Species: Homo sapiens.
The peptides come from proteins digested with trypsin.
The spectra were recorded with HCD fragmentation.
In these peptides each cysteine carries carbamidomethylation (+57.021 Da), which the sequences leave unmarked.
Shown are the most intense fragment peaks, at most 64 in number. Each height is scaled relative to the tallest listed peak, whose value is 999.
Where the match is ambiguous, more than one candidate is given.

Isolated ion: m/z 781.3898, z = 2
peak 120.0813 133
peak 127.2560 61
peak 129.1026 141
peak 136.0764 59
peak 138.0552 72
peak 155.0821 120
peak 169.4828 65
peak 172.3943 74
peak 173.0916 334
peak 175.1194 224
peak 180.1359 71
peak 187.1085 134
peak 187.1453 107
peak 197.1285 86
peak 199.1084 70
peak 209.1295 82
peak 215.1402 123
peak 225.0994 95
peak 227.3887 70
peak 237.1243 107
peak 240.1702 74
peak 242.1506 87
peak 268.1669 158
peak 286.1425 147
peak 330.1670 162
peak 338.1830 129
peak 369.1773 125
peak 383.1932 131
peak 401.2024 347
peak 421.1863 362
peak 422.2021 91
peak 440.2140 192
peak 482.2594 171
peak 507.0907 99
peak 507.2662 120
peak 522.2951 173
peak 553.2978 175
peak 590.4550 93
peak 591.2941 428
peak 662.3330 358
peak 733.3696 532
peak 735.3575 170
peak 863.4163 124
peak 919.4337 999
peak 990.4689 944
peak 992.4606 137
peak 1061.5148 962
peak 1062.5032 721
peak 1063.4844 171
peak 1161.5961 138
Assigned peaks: 175.1194 (y1 +R), 863.4163 (y8), 1062.5032 (y11 +AAG), 173.0916 (b2 +AT), 401.2024 (b4 +LD), 155.0821 (b2-H2O), 268.1669 (b3-H2O), 383.1932 (b4-H2O), 482.2594 (b5-H2O), 553.2978 (b6-H2O), 242.1506 (internal VAA), 286.1425 (internal DVA), 330.1670 (internal TLD)
Shortlist: {"ATLDVAAGEAAGLSCR": "highly likely"}
Error: +5.4 ppm | Matched intensity: 27% | Protein: T-cell surface glycoprotein CD1e, membrane-associated (CD1E, P15812) | Protein positions: 271-286 | Protein's organism: Homo sapiens | Observed mass: 1560.765 Da | Order taken from the database: A1-T2, L3-D4, A6-G8, E9-C15